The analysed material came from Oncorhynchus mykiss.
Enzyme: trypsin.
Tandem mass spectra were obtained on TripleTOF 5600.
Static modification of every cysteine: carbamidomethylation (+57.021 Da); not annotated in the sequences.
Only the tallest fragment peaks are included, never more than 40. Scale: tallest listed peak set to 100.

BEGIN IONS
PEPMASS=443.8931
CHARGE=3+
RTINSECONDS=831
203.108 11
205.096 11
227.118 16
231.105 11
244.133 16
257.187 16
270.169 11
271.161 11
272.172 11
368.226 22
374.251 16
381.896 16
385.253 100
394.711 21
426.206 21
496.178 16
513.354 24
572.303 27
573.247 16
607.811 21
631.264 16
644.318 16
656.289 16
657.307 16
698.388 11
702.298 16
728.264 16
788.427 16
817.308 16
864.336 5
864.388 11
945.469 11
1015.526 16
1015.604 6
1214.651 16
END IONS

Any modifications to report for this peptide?
No modifications to list.

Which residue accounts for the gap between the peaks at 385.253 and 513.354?
The match is lysine (K): gap 128.101, residue mass 128.095.

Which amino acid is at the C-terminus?
Arginine, R.

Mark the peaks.
m/z 368.226: y3-NH3
m/z 385.253: y3
m/z 426.206: b4-H2O
m/z 513.354: y4
m/z 572.303: y9++
m/z 573.247: b5
m/z 607.811: y10++
m/z 702.298: b6
m/z 817.308: b7
m/z 1214.651: y10

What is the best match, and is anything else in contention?
DAKEEEDKPIR (prob. 99%)

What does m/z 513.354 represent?
m/z 513.354 is identified as y4, representing the last 4 residues (KPIR), charge 1+.

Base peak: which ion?
At m/z 385.253 the ion is y3, which denotes the last 3 residues (PIR), charge 1+.

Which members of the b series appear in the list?
b5, b6 and b7.

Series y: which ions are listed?
y3, y4, y9 and y10.